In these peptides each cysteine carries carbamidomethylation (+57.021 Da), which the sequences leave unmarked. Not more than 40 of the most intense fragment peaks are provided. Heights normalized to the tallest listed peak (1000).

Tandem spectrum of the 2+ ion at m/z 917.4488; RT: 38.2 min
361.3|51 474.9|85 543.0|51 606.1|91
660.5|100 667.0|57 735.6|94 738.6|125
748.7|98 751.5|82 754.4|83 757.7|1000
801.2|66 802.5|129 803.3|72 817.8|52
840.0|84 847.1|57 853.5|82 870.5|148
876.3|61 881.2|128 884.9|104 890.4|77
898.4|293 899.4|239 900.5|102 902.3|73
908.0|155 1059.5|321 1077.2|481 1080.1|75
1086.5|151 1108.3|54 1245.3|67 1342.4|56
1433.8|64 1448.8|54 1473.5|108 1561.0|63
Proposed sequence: AELGDFDSEIPADIVSR, 0.90
PTMs: none
Chemical formula: C79H124N20O30
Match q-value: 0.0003
Neutral mass: 1832.883 Da
Order taken from the database: A1-E2, L3-D7, S8-E9, A12-I14, V15-R17
Ion assignments:
361.3|51[y3] 474.9|85[unknown] 543.0|51[unknown] 606.1|91[unknown]
660.5|100[y6] 667.0|57[unknown] 735.6|94[unknown] 738.6|125[unknown]
748.7|98[unknown] 751.5|82[unknown] 754.4|83[unknown] 757.7|1000[y7]
801.2|66[unknown] 802.5|129[unknown] 803.3|72[unknown] 817.8|52[y15^2]
840.0|84[unknown] 847.1|57[unknown] 853.5|82[y8-NH3] 870.5|148[y8]
876.3|61[unknown] 881.2|128[unknown] 884.9|104[unknown] 890.4|77[unknown]
898.4|293[unknown] 899.4|239[unknown] 900.5|102[unknown] 902.3|73[unknown]
908.0|155[unknown] 1059.5|321[b10-H2O] 1077.2|481[b10] 1080.1|75[unknown]
1086.5|151[y10] 1108.3|54[unknown] 1245.3|67[unknown] 1342.4|56[unknown]
1433.8|64[unknown] 1448.8|54[unknown] 1473.5|108[b14] 1561.0|63[unknown]

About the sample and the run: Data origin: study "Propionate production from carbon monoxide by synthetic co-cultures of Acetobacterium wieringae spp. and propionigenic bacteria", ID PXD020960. The study covers Acetobacterium wieringae and Anaerotignum neopropionicum DSM 3847. Recorded for this sample: strain: Acetobacterium wieringae strain JM + Anaerotignum neopropionicum DSM 3847; material: cell pellet; treatment: carbon monoxide with 20 mM acetate; medium: basal medium with 1 mM formate, 0.1 g/L yeast extract, 20 mM acetate, CO/N2/CO2 (50:30:20) headspace; time: day 4; extract: SDS lysate, in-gel trypsin digest; fraction: gel slice 1. Protease: trypsin. Instrument = LTQ Orbitrap; fragmentation = CID. Fragment masses are of low resolution, good to about 0.5 m/z.